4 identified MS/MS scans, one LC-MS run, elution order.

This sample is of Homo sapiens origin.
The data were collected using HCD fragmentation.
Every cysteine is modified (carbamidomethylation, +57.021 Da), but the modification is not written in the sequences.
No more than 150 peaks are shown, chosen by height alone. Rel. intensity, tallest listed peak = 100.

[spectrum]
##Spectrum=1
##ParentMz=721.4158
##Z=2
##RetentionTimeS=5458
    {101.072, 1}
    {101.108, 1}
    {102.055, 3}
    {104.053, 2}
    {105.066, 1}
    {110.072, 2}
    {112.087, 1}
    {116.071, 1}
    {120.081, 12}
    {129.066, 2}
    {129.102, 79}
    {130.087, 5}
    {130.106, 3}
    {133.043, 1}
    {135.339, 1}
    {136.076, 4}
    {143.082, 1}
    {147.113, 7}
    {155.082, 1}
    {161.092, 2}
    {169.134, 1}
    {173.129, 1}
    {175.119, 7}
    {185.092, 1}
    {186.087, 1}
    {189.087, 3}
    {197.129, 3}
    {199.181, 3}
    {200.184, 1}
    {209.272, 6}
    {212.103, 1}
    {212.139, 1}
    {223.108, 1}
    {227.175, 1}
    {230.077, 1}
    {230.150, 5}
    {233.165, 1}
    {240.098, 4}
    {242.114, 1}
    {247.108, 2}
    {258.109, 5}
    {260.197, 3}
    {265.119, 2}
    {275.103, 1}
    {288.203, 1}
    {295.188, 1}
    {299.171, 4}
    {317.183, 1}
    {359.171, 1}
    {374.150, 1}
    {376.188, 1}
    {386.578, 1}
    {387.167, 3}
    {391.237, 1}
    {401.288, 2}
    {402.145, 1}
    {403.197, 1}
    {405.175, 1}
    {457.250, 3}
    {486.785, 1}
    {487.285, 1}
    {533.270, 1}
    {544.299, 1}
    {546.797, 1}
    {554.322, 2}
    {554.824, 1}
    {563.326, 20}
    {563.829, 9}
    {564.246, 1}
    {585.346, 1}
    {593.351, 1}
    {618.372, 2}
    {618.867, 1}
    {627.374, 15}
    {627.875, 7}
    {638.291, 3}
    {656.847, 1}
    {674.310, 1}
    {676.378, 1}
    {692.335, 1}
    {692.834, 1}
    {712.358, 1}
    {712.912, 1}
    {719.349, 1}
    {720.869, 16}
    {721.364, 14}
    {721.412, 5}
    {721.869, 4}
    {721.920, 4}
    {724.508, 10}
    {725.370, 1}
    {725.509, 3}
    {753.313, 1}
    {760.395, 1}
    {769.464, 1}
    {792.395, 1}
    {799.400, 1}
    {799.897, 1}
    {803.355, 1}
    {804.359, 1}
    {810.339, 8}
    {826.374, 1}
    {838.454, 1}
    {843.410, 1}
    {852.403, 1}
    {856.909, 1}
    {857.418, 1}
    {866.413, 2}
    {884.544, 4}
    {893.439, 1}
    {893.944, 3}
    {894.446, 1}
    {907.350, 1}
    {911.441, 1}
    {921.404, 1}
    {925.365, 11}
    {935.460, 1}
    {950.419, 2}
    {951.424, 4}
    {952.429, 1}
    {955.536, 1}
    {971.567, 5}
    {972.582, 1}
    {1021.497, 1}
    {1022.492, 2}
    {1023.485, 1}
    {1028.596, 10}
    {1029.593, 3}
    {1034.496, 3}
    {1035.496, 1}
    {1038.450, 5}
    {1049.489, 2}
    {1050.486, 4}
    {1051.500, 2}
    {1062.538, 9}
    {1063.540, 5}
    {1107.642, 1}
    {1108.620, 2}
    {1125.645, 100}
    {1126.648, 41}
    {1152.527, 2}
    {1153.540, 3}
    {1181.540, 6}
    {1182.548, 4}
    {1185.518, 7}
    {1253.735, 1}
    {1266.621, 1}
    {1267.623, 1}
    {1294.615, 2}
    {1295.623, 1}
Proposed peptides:
- STKPGSCPIILIR 0.99
Elemental formula: C63H112N18O18S; Protein: Elafin (PI3, P19957); Location: 70-82; Precursor neutral mass: 1440.817 Da; Stretches of unproven order: S1-T2, P8-I10
Fragment assignments:
175.119	y1 +R
288.203	y2 +I
401.288	y3 +L
724.508	y6 +PII
884.544	y7 +C
971.567	y8 +S
1028.596	y9 +G
1125.645	y10 +P
563.326	y10++
1253.735	y11 +K
627.374	y11++
189.087	b2 +ST
317.183	b3 +K
1107.642	y10-H2O
1108.620	y10-NH3
554.322	y10-H2O++
618.372	y11-H2O++
299.171	b3-H2O
161.092	a2
721.412	precursor++
155.082	int PG
199.181	int II-CO
212.139	int TK-H2O
227.175	int II
230.150	int TK
242.114	int PGS
402.145	int PGSC
101.108	K immonium
112.087	R-NH3 immonium
133.043	C(cam) immonium
200.184	int II-CO isotope
554.824	y10-H2O++ isotope
563.829	y10++ isotope
627.875	y11++ isotope
721.920	precursor++ isotope
725.509	y6 isotope
1029.593	y9 isotope
1126.648	y10 isotope

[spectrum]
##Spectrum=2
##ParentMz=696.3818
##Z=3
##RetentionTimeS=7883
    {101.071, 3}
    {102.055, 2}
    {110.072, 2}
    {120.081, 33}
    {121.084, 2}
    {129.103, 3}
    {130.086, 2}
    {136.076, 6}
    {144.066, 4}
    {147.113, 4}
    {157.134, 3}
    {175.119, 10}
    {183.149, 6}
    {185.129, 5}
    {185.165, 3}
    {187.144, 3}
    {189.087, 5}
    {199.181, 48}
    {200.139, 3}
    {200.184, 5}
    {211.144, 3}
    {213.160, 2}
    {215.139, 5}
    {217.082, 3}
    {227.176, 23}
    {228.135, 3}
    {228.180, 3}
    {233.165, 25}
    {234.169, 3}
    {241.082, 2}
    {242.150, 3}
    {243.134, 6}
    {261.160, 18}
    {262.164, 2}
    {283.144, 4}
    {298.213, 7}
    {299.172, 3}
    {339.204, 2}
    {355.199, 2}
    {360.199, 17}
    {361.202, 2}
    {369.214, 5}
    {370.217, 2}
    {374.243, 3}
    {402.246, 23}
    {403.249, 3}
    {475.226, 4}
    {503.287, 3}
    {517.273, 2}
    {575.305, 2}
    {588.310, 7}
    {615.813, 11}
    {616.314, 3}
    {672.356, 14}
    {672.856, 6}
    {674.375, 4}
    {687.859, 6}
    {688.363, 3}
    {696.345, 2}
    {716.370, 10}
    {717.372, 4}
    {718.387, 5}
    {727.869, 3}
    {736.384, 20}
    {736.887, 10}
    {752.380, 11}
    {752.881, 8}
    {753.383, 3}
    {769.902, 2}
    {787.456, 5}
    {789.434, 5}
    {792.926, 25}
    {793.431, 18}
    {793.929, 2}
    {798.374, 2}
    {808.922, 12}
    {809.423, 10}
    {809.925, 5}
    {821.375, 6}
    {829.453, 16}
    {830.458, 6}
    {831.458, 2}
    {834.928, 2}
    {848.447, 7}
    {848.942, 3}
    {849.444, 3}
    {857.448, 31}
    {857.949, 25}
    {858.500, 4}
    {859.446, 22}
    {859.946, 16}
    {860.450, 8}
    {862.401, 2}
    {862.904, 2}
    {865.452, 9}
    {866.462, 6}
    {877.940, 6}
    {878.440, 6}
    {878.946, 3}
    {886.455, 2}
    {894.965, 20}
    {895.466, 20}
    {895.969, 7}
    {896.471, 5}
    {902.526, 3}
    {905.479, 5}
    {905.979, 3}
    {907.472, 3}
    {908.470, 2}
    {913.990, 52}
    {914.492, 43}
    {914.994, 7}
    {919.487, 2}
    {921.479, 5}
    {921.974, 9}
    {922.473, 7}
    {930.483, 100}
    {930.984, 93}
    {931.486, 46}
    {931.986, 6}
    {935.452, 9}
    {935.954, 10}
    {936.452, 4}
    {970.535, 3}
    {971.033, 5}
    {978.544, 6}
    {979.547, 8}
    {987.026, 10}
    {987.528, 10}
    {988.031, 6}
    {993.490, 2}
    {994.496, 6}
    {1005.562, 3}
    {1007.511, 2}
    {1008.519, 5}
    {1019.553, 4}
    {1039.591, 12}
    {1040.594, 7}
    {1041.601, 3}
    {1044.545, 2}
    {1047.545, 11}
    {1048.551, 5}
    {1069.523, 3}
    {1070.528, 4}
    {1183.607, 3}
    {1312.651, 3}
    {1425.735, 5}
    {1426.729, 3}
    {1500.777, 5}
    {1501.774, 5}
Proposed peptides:
- FLLELQISNNRLEDAGVR 0.90
Elemental formula: C91H151N27O29; Precursor neutral mass: 2086.124 Da; Stretches of unproven order: S8-E13, A15-G16
Fragment assignments:
175.119	y1 +R
402.246	y4 +AGV
517.273	y5 +D
615.813	y11++
672.356	y12++ +I
736.384	y13++ +Q
792.926	y14++ +L
857.448	y15++ +E
913.990	y16++ +L
970.535	y17++ +L
261.160	b2 +FL
374.243	b3 +L
503.287	b4 +E
907.472	b16++
727.869	y13-NH3++
848.447	y15-H2O++
905.479	y16-NH3++
834.928	b14-NH3++
233.165	a2
228.135	int AGV
101.071	Q immonium
102.055	E immonium
120.081	F immonium
121.084	F immonium isotope
234.169	a2 isotope
262.164	b2 isotope
403.249	y4 isotope
616.314	y11++ isotope
672.856	y12++ isotope
736.887	y13++ isotope
793.431	y14++ isotope
793.929	y14++ 2nd isotope
848.942	y15-H2O++ isotope
849.444	y15-H2O++ 2nd isotope
857.949	y15++ isotope
905.979	y16-NH3++ isotope
914.492	y16++ isotope
914.994	y16++ 2nd isotope
971.033	y17++ isotope

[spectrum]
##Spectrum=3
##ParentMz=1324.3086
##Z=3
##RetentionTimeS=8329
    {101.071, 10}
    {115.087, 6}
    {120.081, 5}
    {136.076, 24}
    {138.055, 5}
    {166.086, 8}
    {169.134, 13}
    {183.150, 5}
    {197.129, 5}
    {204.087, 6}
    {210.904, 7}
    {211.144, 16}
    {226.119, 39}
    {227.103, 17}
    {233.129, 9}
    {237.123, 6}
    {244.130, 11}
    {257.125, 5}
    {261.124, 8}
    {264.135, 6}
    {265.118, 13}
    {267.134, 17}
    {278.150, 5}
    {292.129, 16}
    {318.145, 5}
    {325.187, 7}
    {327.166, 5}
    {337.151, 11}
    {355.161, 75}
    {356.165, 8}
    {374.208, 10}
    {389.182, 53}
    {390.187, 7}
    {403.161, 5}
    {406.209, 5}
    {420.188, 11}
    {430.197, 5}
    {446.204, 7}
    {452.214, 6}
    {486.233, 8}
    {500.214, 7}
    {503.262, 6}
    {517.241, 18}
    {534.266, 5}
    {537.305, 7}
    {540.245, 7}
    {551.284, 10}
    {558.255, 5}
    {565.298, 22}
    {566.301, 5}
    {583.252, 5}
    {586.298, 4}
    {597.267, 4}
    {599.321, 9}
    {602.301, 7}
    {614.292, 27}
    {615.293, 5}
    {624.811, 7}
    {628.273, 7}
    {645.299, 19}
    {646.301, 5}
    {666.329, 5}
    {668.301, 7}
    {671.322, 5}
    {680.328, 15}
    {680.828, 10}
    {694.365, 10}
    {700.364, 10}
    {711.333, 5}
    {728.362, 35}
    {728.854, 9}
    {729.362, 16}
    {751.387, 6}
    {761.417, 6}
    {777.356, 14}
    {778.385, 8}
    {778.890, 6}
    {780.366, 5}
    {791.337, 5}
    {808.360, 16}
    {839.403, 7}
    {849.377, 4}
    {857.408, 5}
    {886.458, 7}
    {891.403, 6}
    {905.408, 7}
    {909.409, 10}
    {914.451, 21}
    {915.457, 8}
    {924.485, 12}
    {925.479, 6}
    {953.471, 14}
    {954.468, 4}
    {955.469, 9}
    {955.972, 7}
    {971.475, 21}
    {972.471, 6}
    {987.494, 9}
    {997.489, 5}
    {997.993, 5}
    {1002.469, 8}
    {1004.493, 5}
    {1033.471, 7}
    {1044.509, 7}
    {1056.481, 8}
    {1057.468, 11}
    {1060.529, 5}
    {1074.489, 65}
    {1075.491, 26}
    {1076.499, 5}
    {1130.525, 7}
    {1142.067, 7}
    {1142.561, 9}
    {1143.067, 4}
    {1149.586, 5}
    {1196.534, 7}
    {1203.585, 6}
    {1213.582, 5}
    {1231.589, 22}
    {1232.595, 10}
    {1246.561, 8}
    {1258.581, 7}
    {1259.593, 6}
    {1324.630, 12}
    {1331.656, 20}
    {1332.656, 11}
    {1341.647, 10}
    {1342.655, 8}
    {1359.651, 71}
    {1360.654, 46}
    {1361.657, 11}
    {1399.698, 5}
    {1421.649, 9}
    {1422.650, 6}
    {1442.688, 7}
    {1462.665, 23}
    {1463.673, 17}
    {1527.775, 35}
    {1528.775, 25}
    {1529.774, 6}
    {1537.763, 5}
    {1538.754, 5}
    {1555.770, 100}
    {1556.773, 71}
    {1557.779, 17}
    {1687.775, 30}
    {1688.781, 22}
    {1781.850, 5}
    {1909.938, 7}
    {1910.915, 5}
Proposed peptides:
- IGRFGYGYGPYQPVPEQPLYPQPYQPQYQQYTF at M+1 0.90
Elemental formula: C191H257N43O51; Protein: Statherin (STATH, P02808); Location: 30-62; Precursor neutral mass: 3969.904 Da (M+1 peak); Stretches of unproven order: I1-Y6, P10-Y11, P15-E16, P18-L19, P21-Q22, P23-Q25, P26-Q27, Y28-Q29
Fragment assignments:
166.086	y1 +F
267.134	y2 +T
430.197	y3 +Y
558.255	y4 +Q
849.377	y6 +YQ
1074.489	y8 +PQ
1462.665	y11 +PYQ
1687.775	y13 +PQ
694.365	b6
751.387	b7 +G
914.451	b8 +Y
971.475	b9 +G
1231.589	b11 +PY
1359.651	b12 +Q
680.328	b12++
728.854	b13++ +P
1555.770	b14 +V
778.385	b14++
1781.850	b16 +PE
1909.938	b17 +Q
955.469	b17++
1060.529	b19++ +PL
1142.067	b20++ +Y
540.245	y4-H2O
668.301	y5-H2O
1056.481	y8-H2O
1057.468	y8-NH3
953.471	b9-H2O
1213.582	b11-H2O
1341.647	b12-H2O
671.322	b12-H2O++
1537.763	b14-H2O
886.458	a8
1331.656	a12
1527.775	a14
169.134	int PV-CO
183.150	int PL-CO
197.129	int PV
211.144	int PL
226.119	int QP
227.103	int PE
233.129	int PY-CO
237.123	int YT-CO
257.125	int QQ
261.124	int PY
264.135	int YQ-CO
265.118	int YT
292.129	int YQ
318.145	int YGP
325.187	int QPV
337.151	int PEQ-H2O
355.161	int PEQ
374.208	int PLY
389.182	int PYQ
420.188	int QYQ
446.204	int GPYQ
452.214	int PEQP
486.233	int PYQP
517.241	int QPYQ
551.284	int PVPEQ
565.298	int PEQPL
583.252	int YQQY
599.321	int PLYPQ
614.292	int PQPYQ
645.299	int PQYQQ
728.362	int PEQPLY
777.356	int PYQPQY
808.360	int PQYQQY
101.071	Q immonium
120.081	F immonium
136.076	Y immonium
356.165	int PEQ isotope
390.187	int PYQ isotope
566.301	int PEQPL isotope
615.293	int PQPYQ isotope
646.301	int PQYQQ isotope
680.828	b12++ isotope
729.362	b13++ isotope
778.890	b14++ isotope
915.457	b8 isotope
954.468	b9-H2O isotope
955.972	b17++ isotope
972.471	b9 isotope
1075.491	y8 isotope
1076.499	y8 2nd isotope
1142.561	b20++ isotope
1143.067	b20++ 2nd isotope
1232.595	b11 isotope
1332.656	a12 isotope
1342.655	b12-H2O isotope
1360.654	b12 isotope
1361.657	b12 2nd isotope
1463.673	y11 isotope
1528.775	a14 isotope
1529.774	a14 2nd isotope
1538.754	b14-H2O isotope
1556.773	b14 isotope
1557.779	b14 2nd isotope
1688.781	y13 isotope

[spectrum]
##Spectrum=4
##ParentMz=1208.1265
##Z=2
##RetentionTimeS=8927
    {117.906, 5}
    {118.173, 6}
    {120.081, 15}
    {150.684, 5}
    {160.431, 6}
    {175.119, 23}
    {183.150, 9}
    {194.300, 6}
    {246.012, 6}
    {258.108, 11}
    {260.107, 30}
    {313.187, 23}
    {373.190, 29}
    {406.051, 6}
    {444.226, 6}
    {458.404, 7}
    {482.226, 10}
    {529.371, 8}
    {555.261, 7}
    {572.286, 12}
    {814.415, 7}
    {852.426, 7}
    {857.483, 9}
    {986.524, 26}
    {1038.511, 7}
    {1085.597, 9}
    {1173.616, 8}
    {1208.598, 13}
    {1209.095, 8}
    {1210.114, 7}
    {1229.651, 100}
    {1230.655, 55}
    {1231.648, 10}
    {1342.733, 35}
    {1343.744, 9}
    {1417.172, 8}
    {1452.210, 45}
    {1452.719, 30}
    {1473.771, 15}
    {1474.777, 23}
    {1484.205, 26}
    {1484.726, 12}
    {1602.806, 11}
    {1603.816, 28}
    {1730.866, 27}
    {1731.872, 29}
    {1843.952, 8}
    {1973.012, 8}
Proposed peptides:
- MQLAQIQEMIGSVEEQLAQLR 0.99
Elemental formula: C102H175N29O34S2; Protein: Keratin, type I cytoskeletal 14 (KRT14, P02533); Location: 368-388; Precursor neutral mass: 2414.238 Da; Stretches of unproven order: M1-Q2, G11-S12, E15-L20
Fragment assignments:
175.119	y1 +R
857.483	y7
986.524	y8 +E
1085.597	y9 +V
1229.651	y11 +GS
1342.733	y12 +I
1473.771	y13 +M
1602.806	y14 +E
1730.866	y15 +Q
1843.952	y16 +I
260.107	b2 +MQ
373.190	b3 +L
444.226	b4 +A
572.286	b5 +Q
555.261	b5-NH3
258.108	int QE
313.187	int QLA
1230.655	y11 isotope
1231.648	y11 2nd isotope
1343.744	y12 isotope
1474.777	y13 isotope
1731.872	y15 isotope